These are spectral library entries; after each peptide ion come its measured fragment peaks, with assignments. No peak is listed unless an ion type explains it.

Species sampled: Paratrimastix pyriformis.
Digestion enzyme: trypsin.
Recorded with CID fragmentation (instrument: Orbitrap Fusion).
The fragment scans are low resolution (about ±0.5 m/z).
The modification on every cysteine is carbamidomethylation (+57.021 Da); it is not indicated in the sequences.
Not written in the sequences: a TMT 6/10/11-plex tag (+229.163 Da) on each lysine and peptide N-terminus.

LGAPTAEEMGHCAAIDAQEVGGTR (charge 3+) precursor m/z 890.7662
1. 471.24, 18 = b3 or y5-18
2. 489.22, 18 = y5
3. 662.49, 57 = b11^2
4. 778.14, 81 = b13^2
5. 817.43, 77 = y8
6. 818.55, 37 = y8+i
7. 837.17, 19 = y16^2
8. 869.60, 43 = b7
9. 927.77, 100 = b16^2
10. 932.52, 75 = y9
11. 933.53, 24 = y9+i
12. 963.22, 18 = b17^2
13. 998.52, 34 = b8
14. 999.52, 19 = b8+i
15. 1027.28, 18 = b18^2
16. 1045.53, 37 = y10
17. 1046.51, 25 = y10+i
18. 1116.63, 50 = y11
19. 1117.62, 32 = y11+i
20. 1129.63, 26 = b9
21. 1141.45, 24 = b20^2
22. 1186.67, 47 = b10
23. 1187.67, 81 = y12
24. 1188.78, 57 = y12+i
25. 1347.68, 40 = y13
26. 1348.65, 34 = y13+i
Confidence in the match: 99%

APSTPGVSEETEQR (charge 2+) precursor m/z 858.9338
1. 273.18, 30 = a1
2. 301.24, 77 = b1
3. 303.22, 55 = y2
4. 485.12, 23 = b3
5. 533.25, 33 = y4
6. 558.23, 28 = a4
7. 566.58, 16 = y10^2
8. 586.30, 60 = b4
9. 587.28, 23 = b4+i
10. 662.16, 31 = y5
11. 709.22, 32 = y13^2
12. 811.41, 19 = a7
13. 839.36, 38 = b7
14. 840.38, 23 = b7+i
15. 878.27, 21 = y7
16. 1055.37, 16 = b9
17. 1131.49, 96 = y10
18. 1184.71, 29 = b10
19. 1414.82, 19 = b12
20. 1416.65, 100 = y13
Confidence in the match: 99%

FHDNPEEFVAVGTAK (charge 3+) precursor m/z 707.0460
1. 376.27, 42 = y1
2. 377.26, 7 = b1
3. 447.23, 27 = y2
4. 448.25, 7 = y2+i
5. 485.45, 7 = b6^2
6. 548.34, 28 = y3
7. 550.17, 13 = b7^2
8. 605.31, 55 = y4
9. 606.45, 18 = y4+i
10. 623.55, 84 = b8^2
11. 629.21, 5 = b3
12. 673.05, 100 = b9^2
13. 686.42, 18 = y5-18
14. 743.50, 11 = b4
15. 744.43, 6 = b4+i
16. 757.62, 53 = b11^2
17. 775.44, 11 = y6
18. 776.50, 6 = y6+i
19. 786.74, 67 = b12^2
20. 823.36, 3 = b5-17
21. 828.16, 17 = b13-18^2
22. 837.19, 44 = b13^2
23. 872.83, 34 = b14^2
Confidence in the match: 99%

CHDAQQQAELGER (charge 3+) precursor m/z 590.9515
1. 321.67, 36 = b3^2
2. 357.25, 32 = b4^2
3. 361.16, 24 = y3
4. 421.19, 62 = b5^2
5. 456.83, 16 = y8-18^2
6. 474.20, 34 = y4
7. 485.32, 85 = b6^2
8. 527.27, 20 = b2
9. 529.72, 9 = y9^2
10. 549.37, 100 = b7^2
11. 565.25, 7 = y10^2
12. 575.89, 12 = b8-18^2
13. 603.18, 35 = y5
14. 604.24, 8 = y5+i
15. 642.20, 20 = b3
16. 649.33, 43 = b9^2
17. 674.25, 75 = y6
18. 675.35, 16 = y6+i
19. 705.94, 20 = b10^2
20. 713.25, 34 = b4
21. 785.46, 8 = y7-17
22. 802.35, 46 = y7
23. 803.44, 13 = y7+i
24. 841.37, 27 = b5
25. 930.37, 28 = y8
26. 931.54, 10 = y8+i
Confidence in the match: 99%

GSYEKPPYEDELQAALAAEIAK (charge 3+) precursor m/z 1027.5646
1. 447.31, 32 = y2
2. 560.39, 27 = y3
3. 689.31, 25 = y4
4. 690.34, 14 = y4+i
5. 755.73, 14 = b9^2
6. 760.41, 38 = y5
7. 813.07, 55 = b10^2
8. 831.48, 48 = y6
9. 832.48, 26 = y6+i
10. 877.82, 40 = b11^2
11. 944.57, 19 = y7
12. 998.27, 70 = b13^2
13. 1015.69, 29 = y8
14. 1016.83, 21 = y8+i
15. 1069.43, 100 = b15^2
16. 1086.68, 15 = y9
17. 1125.52, 25 = b16^2
18. 1261.53, 43 = b19^2
19. 1353.70, 21 = b21^2
20. 1354.41, 25 = y20^2
Confidence in the match: 99%